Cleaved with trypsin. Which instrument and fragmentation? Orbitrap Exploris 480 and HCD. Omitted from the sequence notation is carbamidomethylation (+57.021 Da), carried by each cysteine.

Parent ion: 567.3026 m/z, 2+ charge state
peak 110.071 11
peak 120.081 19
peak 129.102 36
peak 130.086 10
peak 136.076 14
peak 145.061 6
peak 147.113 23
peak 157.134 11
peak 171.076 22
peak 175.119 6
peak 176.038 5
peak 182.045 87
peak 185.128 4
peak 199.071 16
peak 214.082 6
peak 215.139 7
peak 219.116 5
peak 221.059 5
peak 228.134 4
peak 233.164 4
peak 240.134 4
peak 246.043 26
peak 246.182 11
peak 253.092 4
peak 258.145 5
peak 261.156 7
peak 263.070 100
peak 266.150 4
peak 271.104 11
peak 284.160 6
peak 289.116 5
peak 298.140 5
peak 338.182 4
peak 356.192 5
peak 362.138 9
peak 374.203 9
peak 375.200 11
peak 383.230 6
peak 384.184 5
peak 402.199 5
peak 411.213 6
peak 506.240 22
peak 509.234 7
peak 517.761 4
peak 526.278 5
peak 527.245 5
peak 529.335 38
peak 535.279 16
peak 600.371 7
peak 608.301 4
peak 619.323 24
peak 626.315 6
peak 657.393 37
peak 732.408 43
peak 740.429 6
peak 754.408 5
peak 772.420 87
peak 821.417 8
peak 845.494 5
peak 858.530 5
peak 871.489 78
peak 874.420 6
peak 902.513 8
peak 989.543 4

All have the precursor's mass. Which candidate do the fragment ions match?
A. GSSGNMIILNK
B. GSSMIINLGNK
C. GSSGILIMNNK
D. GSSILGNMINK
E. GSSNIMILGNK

C
Matched b and y ions by option: 7 for A, 5 for B, 12 for C, 6 for D and 5 for E.

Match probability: 0.99
Labelled peaks: y1-H2O 129.10; y1-NH3 130.09; b2 145.06; y1 147.11; b3-H2O 214.08; internal SGI-H2O 240.13; internal SGI 258.15; y2 261.16; b4-H2O 271.10; b4 289.12; a5 374.20; y3 375.20; b5-H2O 384.18; b5 402.20; y4 506.24; y5 619.32; y6 732.41; y7 845.49; y8 902.51; y9 989.54
Likely interfering peptide: DM[+15.9949]VDGAPSVVK, 2+, precursor 567.28. Ions: y2 246.18; b2 263.07; b3 362.14; y5 529.34; y6 600.37; y7 657.39; y8 772.42; y9 871.49